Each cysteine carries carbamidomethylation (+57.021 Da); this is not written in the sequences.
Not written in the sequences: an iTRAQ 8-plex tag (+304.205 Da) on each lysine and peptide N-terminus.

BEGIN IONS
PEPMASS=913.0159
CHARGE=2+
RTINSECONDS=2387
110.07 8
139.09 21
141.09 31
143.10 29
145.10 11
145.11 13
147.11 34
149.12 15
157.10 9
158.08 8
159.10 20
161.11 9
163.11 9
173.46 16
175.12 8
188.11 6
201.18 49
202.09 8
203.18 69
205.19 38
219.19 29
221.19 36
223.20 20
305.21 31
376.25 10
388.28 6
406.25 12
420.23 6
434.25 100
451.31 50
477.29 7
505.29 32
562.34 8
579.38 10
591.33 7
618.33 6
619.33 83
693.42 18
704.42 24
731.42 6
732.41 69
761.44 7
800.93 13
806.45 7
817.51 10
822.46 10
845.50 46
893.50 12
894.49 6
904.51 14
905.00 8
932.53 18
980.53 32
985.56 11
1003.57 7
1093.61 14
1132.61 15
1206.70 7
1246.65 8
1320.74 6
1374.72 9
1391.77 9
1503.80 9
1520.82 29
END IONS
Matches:
1. EANLLSAENQK	99%
Molecular formula: C64[13C]14H133N21[15N]2O26
Theoretical neutral mass: 1824.0203 Da
Matched intensity: 50%
Bonds covered: 10 of 10
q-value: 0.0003
Neutral mass: 1824.017 Da
Residues the ladder does not order: none
Assigned peaks: 406.25 -> a1 | 434.25 -> b1 | 451.31 -> y1 | 477.29 -> a2 | 505.29 -> b2 | 562.34 -> y2-NH3 | 579.38 -> y2 | 591.33 -> a3 | 619.33 -> b3 | 693.42 -> y3 | 704.42 -> a4 | 732.41 -> b4 | 817.51 -> a5 | 822.46 -> y4 | 845.50 -> b5 | 893.50 -> y5 | 904.51 -> p-NH3 2+ | 932.53 -> b6 | 980.53 -> y6 | 985.56 -> b7-H2O | 1003.57 -> b7 | 1093.61 -> y7 | 1132.61 -> b8 | 1206.70 -> y8 | 1246.65 -> b9 | 1320.74 -> y9 | 1374.72 -> b10 | 1391.77 -> y10

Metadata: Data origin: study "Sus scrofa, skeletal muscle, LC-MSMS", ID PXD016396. The biological material was derived from Sus scrofa domesticus. Sample conditions: run type: fraction series; strain: Duroc x Landrace x Large White crossbred; material: longissimus dorsi skeletal muscle; multiplexed diets: control (1.31% lysine), lysine deficiency (0.83% lysine), lysine rescue, pooled reference; fraction: 8. The proteins were cleaved with trypsin. Tandem mass spectra were obtained on Orbitrap Fusion by means of HCD fragmentation.